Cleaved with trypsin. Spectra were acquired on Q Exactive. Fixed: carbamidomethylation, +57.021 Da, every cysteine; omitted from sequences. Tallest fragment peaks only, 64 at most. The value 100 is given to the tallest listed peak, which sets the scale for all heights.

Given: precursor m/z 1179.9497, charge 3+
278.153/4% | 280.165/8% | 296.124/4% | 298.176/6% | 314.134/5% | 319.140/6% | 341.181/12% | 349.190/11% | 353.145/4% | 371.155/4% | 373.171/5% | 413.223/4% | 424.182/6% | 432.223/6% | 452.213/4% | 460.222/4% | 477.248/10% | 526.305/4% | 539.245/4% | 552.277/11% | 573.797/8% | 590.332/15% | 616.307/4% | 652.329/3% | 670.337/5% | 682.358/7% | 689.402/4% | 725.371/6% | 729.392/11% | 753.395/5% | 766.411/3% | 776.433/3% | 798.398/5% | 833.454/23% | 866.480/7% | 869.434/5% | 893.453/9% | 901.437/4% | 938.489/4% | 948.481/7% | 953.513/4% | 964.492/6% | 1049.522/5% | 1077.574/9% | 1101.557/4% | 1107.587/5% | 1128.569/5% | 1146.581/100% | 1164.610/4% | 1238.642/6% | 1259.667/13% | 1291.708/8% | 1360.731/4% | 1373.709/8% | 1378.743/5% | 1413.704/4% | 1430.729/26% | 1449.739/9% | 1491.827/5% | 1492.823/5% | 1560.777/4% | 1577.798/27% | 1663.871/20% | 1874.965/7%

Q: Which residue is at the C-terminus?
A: Lysine, K.

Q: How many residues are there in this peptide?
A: The peptide is 34 residues long.

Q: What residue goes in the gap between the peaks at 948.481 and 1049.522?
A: The separation is 101.041, consistent with threonine (T) at residue mass 101.048.

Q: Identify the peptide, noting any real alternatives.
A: LTPNPDKPMIALSIGDPTVFGNLPTDGSVLQAMK (99%)

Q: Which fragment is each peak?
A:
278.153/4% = y2 | 280.165/8% = int. PTV-H2O | 296.124/4% = int. DPT-H2O | 298.176/6% = int. PTV | 314.134/5% = int. DPT | 319.140/6% = int. FGN | 341.181/12% = int. PDK | 349.190/11% = y3 | 353.145/4% = n/a | 371.155/4% = int. GDPT | 373.171/5% = int. SIGD | 413.223/4% = int. PMIA | 424.182/6% = int. PNPD | 432.223/6% = int. FGNL | 452.213/4% = n/a | 460.222/4% = y4-NH3 | 477.248/10% = y4 | 526.305/4% = int. PMIAL | 539.245/4% = n/a | 552.277/11% = int. PNPDK | 573.797/8% = y11++ | 590.332/15% = y5 | 616.307/4% = int. PTVFGN | 652.329/3% = n/a | 670.337/5% = n/a | 682.358/7% = int. PDKPMI | 689.402/4% = y6 | 725.371/6% = n/a | 729.392/11% = n/a | 753.395/5% = n/a | 766.411/3% = b7 | 776.433/3% = y7 | 798.398/5% = n/a | 833.454/23% = y8 | 866.480/7% = n/a | 869.434/5% = n/a | 893.453/9% = n/a | 901.437/4% = n/a | 938.489/4% = n/a | 948.481/7% = y9 | 953.513/4% = n/a | 964.492/6% = n/a | 1049.522/5% = y10 | 1077.574/9% = n/a | 1101.557/4% = n/a | 1107.587/5% = b10 | 1128.569/5% = y11-H2O | 1146.581/100% = y11 | 1164.610/4% = n/a | 1238.642/6% = n/a | 1259.667/13% = y12 | 1291.708/8% = b12 | 1360.731/4% = b13-H2O | 1373.709/8% = y13 | 1378.743/5% = b13 | 1413.704/4% = y14-NH3 | 1430.729/26% = y14 | 1449.739/9% = n/a | 1491.827/5% = b14 | 1492.823/5% = b14 13C | 1560.777/4% = y15-NH3 | 1577.798/27% = y15 | 1663.871/20% = b16 | 1874.965/7% = y18

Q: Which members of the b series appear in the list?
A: b7, b10, b12, b13, b14 and b16.

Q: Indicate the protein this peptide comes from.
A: Tyrosine aminotransferase (tat, A0A8P4G758), residues 86 to 119.

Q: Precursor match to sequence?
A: A theoretical m/z of 1179.9492 puts the error at +0.4 ppm.